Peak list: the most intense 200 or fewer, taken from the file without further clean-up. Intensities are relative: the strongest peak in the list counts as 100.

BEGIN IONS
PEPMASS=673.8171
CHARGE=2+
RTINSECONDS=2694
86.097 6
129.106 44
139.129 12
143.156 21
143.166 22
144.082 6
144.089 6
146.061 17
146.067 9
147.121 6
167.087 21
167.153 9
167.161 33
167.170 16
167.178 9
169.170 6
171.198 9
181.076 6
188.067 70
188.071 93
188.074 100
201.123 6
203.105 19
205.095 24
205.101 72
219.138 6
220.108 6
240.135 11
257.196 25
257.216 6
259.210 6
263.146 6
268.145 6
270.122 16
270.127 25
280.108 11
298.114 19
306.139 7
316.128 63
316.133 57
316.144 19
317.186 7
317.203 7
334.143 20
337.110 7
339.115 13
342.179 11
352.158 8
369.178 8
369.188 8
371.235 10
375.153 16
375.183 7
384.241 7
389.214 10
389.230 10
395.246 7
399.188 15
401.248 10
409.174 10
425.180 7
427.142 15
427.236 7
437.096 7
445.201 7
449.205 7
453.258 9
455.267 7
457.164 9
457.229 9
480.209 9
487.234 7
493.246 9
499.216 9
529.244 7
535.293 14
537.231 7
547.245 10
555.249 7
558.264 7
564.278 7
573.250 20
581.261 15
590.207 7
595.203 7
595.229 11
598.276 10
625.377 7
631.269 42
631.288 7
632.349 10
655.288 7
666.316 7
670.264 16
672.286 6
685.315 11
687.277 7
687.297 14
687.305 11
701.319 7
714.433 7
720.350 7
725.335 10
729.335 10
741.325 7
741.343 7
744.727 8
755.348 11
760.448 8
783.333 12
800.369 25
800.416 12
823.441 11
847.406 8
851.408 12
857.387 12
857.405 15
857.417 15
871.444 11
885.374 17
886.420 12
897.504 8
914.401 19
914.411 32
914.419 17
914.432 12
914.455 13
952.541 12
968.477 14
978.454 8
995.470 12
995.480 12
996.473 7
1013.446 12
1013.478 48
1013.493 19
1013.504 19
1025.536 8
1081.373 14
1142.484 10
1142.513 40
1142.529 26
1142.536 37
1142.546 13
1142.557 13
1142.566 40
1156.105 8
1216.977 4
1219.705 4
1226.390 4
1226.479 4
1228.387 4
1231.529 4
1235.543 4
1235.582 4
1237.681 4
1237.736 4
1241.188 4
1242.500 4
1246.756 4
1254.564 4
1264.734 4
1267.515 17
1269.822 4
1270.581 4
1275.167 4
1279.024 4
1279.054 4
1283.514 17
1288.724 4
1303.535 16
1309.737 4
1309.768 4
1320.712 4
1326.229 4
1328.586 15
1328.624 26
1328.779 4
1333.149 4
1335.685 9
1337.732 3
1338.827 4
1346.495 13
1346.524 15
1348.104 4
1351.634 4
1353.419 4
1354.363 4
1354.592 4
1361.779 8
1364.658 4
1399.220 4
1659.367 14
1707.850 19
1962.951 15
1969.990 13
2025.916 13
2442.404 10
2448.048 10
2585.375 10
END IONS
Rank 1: KEGEENIGGVEW (90%)
Calculated mass: 1345.6150 Da
Mass error: +3.4 ppm
Explained intensity: 13%
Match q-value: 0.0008
Protein: General transcription factor 3C polypeptide 6 (GTF3C6, Q969F1)
Measured neutral mass: 1345.620 Da
Residues whose order the peaks leave open: K1-E5
Fragment matches: y2-H2O at 316.128; b11 at 1142.529; b7 at 800.369; y1 at 205.095; y2 at 334.143; b5 at 573.250; b10 at 1013.493; b9 at 914.419; b6-NH3 at 670.264; b8 at 857.405; b6 at 687.297; b10-H2O at 995.480; a9 at 886.420; b2-H2O at 240.135; y5 at 547.245; b5-H2O at 555.249; y5-H2O at 529.244; b9-NH3++ at 449.205; immonium L/I at 86.097

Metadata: The sample under study is from Homo sapiens. Sample details: strain: LCL 721.220; material: B-lymphoblast cell line; genotype: HLA-B*44:02 with tapasin; extract: MHC class I immunoaffinity purified peptides, acid eluted; fraction: 8. The peptides went into the measurement without being digested by a protease. Recorded on TripleTOF 5600.